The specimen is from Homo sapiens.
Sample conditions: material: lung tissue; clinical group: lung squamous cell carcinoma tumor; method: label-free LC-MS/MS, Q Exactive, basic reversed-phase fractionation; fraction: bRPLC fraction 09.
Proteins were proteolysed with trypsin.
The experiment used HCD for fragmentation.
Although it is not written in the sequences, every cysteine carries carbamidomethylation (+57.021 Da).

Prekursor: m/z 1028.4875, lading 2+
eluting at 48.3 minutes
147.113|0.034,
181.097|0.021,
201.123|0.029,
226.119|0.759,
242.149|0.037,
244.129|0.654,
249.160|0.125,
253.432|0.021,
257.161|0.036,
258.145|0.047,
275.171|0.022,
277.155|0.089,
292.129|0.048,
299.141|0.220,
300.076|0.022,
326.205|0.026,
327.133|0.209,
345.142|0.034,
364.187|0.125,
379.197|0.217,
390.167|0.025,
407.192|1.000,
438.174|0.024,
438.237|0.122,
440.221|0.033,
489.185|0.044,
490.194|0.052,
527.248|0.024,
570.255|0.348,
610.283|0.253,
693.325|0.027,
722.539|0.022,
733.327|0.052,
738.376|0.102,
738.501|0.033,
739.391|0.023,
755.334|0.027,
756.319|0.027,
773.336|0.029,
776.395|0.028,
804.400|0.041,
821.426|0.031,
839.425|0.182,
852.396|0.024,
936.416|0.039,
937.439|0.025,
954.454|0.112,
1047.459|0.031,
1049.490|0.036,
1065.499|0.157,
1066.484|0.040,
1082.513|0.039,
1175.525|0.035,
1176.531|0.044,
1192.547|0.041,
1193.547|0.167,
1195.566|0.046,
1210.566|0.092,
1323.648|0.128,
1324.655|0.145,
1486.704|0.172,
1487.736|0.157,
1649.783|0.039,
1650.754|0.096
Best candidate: [+43.0058]-SLYYYIQQDTKGDYQK - high, 99%
Molecular formula: C93H134N22O31 | Calculated mass: 2054.9585 Da | Precursor error: +0.9 ppm | Bond coverage: 13 of 15 | Observed mass: 2054.960 Da | Residues the ladder does not order: S1-L2, G12-D13
Annotation: y1 at 147.113, y2 at 275.171, y3 at 438.237, y5 at 610.283, y6 at 738.376, y7 at 839.425, y8 at 954.454, y9 at 1082.513, y10 at 1210.566, y11 at 1323.648, y12 at 1486.704, y13 at 1649.783, b2 at 244.129, b3 at 407.192, b4 at 570.255, b5 at 733.327, y2-H2O at 257.161, y2-NH3 at 258.145, y10-H2O at 1192.547, y10-NH3 at 1193.547, b2-H2O at 226.119, a3 at 379.197, internal IQ at 242.149, internal LY-CO at 249.160, internal LY at 277.155, internal YQ at 292.129, internal YY-CO at 299.141, internal YY at 327.133, internal QDT at 345.142, internal LYY at 440.221, internal YYY at 490.194, y11 isotope at 1324.655